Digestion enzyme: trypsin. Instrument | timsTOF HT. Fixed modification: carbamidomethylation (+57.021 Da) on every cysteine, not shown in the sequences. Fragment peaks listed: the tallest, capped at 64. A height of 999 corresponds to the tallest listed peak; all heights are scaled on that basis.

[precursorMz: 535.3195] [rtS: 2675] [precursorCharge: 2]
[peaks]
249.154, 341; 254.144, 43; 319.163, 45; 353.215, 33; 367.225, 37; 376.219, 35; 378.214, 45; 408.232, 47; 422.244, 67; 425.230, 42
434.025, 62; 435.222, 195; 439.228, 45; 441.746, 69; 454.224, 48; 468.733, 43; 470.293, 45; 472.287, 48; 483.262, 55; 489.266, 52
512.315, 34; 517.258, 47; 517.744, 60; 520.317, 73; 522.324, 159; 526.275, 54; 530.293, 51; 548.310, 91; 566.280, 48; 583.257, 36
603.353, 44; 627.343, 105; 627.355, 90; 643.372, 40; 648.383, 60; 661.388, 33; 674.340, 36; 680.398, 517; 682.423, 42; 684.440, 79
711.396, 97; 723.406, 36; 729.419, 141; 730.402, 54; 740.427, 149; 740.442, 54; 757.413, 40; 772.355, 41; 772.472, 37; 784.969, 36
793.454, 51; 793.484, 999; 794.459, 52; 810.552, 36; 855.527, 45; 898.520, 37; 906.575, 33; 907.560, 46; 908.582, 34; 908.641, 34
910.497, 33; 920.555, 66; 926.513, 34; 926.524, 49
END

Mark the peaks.
522.324 y(4), 680.398 y(6) +GT, 793.484 y(7) +I, 906.575 y(8) +I, 548.310 b(5), 530.293 b(5)-18, 520.317 a(5), 435.222 int(IGTY)

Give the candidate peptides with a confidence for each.
YIIGTYIVK (confidence 98%)

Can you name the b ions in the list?
b5.

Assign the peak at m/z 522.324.
The peak at m/z 522.324 is the ion y(4), which here means the last 4 residues (YIVK), charge 1+.

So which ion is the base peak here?
The ion at m/z 793.484 is y(7), corresponding to the last 7 residues (IGTYIVK), charge 1+.

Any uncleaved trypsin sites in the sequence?
Missed sites: 0.